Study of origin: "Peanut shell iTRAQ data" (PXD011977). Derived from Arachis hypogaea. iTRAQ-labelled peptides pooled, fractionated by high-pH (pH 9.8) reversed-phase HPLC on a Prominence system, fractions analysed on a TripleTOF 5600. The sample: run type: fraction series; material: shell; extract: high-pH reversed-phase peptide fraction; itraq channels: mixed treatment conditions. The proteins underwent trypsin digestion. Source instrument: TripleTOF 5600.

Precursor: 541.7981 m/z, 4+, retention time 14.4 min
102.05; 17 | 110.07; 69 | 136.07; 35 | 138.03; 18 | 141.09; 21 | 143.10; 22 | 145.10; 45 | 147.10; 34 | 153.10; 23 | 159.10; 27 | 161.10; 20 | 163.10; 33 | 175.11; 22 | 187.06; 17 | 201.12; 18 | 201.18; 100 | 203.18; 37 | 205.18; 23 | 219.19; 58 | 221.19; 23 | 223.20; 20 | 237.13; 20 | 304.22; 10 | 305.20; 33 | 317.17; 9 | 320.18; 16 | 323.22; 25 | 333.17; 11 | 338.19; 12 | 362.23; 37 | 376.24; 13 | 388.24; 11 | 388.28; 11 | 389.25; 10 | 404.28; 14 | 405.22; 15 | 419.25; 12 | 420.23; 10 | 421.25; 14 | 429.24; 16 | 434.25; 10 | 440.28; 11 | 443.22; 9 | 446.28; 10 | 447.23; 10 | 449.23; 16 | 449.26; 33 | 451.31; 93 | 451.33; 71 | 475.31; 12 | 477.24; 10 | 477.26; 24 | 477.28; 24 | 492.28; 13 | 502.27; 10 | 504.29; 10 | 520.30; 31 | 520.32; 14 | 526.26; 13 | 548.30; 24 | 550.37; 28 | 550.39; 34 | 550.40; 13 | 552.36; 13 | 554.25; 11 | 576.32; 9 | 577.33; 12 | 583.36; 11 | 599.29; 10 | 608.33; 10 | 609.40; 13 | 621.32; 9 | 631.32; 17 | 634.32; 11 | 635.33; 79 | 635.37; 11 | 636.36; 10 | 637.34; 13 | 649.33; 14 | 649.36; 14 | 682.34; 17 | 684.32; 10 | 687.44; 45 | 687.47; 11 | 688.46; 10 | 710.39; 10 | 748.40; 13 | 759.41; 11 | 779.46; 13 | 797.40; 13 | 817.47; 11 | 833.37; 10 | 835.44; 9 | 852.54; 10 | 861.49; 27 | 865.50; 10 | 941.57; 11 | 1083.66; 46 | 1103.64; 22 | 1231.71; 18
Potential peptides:
  [iTRAQ8plex]-GSANLGEGASESLHVK[iTRAQ8plex] (0.90)
PTMs: an iTRAQ 8-plex tag on the N-terminus and an iTRAQ 8-plex tag on K16 | Chemical formula: C78[13C]14H154N26[15N]2O31 | Calculated mass: 2163.1745 Da | Precursor mass error: -5.2 ppm | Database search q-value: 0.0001
Labelled peaks: 362.23 -> b1; 449.26 -> b2; 451.31 -> y1; 520.30 -> b3; 550.39 -> y2; 687.44 -> y3; 1103.64 -> y7; 1231.71 -> y9